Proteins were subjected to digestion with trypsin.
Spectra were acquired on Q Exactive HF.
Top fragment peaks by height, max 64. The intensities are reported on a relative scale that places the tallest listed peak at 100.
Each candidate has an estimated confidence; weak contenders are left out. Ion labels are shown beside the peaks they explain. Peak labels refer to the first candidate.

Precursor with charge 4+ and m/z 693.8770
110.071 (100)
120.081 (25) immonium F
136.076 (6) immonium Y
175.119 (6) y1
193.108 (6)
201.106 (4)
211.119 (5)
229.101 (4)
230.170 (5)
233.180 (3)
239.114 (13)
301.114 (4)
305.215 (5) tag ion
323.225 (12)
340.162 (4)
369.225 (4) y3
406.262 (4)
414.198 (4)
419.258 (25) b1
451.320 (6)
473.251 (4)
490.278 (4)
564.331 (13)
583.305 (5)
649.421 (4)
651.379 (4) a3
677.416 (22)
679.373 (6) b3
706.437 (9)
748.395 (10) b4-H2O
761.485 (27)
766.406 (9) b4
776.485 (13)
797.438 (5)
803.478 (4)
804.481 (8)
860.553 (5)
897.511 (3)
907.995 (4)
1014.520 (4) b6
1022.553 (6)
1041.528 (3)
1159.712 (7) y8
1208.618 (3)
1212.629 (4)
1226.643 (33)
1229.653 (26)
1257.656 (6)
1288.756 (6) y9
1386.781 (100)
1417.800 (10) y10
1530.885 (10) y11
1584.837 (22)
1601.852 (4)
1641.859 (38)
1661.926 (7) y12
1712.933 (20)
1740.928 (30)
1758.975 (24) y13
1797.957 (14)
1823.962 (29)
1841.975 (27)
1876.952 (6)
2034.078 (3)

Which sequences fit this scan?
(tmtpro)-NPYSFTPMLEEGTLSK(tmtpro)PPR (high, 99%)

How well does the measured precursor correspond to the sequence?
Calculated m/z: 693.8776; error: -0.9 ppm.

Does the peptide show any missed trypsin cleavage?
No, none.